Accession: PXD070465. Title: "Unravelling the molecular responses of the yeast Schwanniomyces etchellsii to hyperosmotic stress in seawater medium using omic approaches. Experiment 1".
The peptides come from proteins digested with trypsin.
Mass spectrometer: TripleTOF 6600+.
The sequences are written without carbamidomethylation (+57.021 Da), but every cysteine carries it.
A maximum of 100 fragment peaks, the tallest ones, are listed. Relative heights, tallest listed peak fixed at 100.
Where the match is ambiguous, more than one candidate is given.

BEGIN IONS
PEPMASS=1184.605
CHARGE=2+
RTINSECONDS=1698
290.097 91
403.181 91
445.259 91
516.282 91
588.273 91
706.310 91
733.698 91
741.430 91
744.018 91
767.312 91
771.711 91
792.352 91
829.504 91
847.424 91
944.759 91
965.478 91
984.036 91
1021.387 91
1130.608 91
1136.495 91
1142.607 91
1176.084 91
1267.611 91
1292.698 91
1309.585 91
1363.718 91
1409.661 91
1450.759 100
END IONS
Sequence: ISSDPVFTASAYNEGTGIIAINK (0.90)
Mods: none
Formula: C105H166N26O36
Matched intensity: 32%
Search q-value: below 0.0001
Order taken from the database: I1-D4, P5-T8, Y12-G15, T16-K23
Assignments:
- 829.504: y8+
- 1292.698: y12+
- 1363.718: y13+
- 1450.759: y14+
- 403.181: b4+
- 847.424: b8+
- 1176.084: prec-NH3++
- 290.097: internal-SSD
- 516.282: internal-PVFTA